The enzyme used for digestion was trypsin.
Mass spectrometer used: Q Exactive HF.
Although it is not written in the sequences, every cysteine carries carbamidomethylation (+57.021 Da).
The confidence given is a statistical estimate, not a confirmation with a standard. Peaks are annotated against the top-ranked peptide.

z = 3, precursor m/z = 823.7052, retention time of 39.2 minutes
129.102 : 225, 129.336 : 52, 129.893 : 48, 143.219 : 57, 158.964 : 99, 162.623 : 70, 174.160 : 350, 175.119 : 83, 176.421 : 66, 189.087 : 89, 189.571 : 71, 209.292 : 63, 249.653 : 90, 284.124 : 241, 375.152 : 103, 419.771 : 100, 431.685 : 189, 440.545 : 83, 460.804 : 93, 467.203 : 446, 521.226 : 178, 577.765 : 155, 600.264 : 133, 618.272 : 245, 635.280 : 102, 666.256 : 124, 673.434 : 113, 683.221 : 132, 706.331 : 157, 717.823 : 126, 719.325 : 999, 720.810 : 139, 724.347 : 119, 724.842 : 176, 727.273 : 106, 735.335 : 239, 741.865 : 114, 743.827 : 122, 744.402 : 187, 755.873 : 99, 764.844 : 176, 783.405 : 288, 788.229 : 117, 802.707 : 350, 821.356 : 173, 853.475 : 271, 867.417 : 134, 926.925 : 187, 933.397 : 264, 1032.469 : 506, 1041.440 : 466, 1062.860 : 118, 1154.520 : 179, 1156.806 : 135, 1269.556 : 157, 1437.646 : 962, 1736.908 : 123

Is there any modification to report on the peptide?
Reportable modification: yes; oxidation on M8.

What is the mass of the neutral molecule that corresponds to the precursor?
It comes to 2468.094 Da, via (m/z − 1.00728) × 3.

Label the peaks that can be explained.
175.119 y1 +R
706.331 y5
821.356 y6 +D
1041.440 y8 +GY
521.226 y8²⁺
1154.520 y9 +L
577.765 y9²⁺
1269.556 y10 +D
635.280 y10²⁺
1437.646 y12 +PA
719.325 y12²⁺
189.087 b2 +TS
375.152 b4 +DA
618.272 b6 +KD
431.685 b8²⁺ +PM(+15.99)
933.397 b9 +A
467.203 b9²⁺
1032.469 b10 +V
600.264 b6-H2O
284.124 int. PAD

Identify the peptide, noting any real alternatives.
#1 TSDAKDPM(+15.99)AVPADLGYDENCKR | confident

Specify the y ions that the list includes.
y1, y5, y6, y8, y9, y10 and y12.

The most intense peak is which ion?
m/z 719.325 is y12²⁺: the last 12 residues (PADLGYDENCKR), charge 2+.

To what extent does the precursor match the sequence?
The mass error is -0.4 ppm, as the calculated m/z is 823.7055.